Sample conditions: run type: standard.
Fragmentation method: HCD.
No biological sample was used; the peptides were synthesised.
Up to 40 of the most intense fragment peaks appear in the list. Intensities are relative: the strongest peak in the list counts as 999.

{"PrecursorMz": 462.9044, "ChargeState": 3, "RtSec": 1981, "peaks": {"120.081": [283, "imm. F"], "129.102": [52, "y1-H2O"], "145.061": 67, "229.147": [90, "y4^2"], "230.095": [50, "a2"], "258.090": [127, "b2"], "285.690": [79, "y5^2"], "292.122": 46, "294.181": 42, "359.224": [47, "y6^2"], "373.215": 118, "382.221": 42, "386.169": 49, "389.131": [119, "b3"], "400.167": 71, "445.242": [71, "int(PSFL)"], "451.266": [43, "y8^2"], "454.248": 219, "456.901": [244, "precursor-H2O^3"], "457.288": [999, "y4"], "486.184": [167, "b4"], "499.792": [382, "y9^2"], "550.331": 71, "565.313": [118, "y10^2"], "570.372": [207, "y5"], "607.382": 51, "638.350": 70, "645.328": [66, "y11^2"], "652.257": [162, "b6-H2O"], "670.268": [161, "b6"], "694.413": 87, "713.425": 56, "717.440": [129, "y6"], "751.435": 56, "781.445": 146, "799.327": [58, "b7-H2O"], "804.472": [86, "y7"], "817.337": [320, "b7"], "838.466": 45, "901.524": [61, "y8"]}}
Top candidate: PC[Carbamidomethyl]MPPSFLPRGK
Certainty: confident
Chemical formula: C62H99N17O15S2 | Calculated monoisotopic mass: 1385.6948 Da | Matched intensity: 77% | Observed mass: 1385.691 Da